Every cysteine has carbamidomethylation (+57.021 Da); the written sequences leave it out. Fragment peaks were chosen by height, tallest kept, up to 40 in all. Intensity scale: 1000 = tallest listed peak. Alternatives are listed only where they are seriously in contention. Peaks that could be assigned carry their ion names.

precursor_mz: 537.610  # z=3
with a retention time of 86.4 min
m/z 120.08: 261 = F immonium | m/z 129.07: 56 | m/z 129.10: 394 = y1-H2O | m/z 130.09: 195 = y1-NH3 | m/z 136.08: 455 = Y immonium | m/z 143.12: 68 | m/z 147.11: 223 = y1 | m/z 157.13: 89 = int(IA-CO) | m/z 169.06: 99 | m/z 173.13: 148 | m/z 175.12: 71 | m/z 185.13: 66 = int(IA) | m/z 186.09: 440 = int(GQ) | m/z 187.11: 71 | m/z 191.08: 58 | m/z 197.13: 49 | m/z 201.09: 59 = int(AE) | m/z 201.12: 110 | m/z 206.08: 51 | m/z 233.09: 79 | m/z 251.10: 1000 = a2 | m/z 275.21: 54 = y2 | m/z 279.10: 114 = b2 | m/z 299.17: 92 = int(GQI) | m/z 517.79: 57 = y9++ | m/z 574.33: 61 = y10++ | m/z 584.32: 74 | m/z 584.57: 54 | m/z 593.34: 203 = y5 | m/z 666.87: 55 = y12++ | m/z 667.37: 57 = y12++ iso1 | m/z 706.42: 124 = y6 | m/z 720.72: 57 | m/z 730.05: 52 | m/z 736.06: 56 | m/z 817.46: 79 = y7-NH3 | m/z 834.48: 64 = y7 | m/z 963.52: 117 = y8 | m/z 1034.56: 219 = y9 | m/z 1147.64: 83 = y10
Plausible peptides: {"DYGQIAEQLGNFKK": "99%"}
Elemental formula: C72H111N19O23; Monoisotopic mass: 1609.8100 Da; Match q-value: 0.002; Observed mass: 1609.808 Da

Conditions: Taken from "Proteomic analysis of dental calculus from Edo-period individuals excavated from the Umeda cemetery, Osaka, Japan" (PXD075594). Sample conditions: organism: Homo sapiens; material: dental calculus (archaeological). Enzyme: trypsin. Instrument: Q Exactive Plus, HCD.